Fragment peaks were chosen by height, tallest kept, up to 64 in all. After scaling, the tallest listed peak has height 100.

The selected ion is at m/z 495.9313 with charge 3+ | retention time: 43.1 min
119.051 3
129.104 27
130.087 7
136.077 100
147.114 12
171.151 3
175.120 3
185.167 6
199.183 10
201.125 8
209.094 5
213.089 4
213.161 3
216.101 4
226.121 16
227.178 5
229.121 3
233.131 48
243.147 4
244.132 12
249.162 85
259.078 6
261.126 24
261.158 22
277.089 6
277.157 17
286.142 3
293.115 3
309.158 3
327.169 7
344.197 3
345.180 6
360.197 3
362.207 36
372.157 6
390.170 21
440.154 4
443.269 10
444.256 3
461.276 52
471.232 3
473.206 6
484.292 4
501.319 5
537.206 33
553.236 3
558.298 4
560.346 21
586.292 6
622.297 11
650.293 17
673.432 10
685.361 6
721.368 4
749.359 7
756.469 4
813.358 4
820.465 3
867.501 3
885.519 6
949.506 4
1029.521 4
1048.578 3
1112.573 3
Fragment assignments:
129.10 y1-18
130.09 y1-17
136.08 imm Y
147.11 y1
185.17 LV-28 internal
201.13 VT internal
213.16 LV internal
216.10 TN internal
233.13 YP-28 internal
243.15 y2-18
244.13 y2-17
249.16 a2
259.08 EM(ox)-18 internal
261.13 YP internal
261.16 y2
277.09 EM(ox) internal
277.16 b2
293.12 YE internal
344.20 y3-18
345.18 y3-17
360.20 M(ox)LV internal
362.21 y3
372.16 PYE-18 internal
390.17 PYE internal
440.15 YEM(ox) internal
443.27 y4-18
461.28 y4
537.21 PYEM(ox) internal
553.24 YPYE internal
560.35 y5
650.29 PYEM(ox)L internal
673.43 y6
749.36 b6-64
756.47 y7-64
813.36 b6
820.47 y7
885.52 y8-64
949.51 y8
1048.58 y9-64
1112.57 y9
Putative IDs:
* IYPYEM(ox)LVVTNK | high
PTMs: oxidation on M6
Chemical formula: C69H108N14O20S
Mass error: +9.1 ppm
Cleavages seen: 10 of 11
Protein's organism: Homo sapiens
Stretches of unproven order: I1-Y2

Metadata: The specimen is from Homo sapiens. Cleavage enzyme: trypsin. Peptides were fragmented with HCD.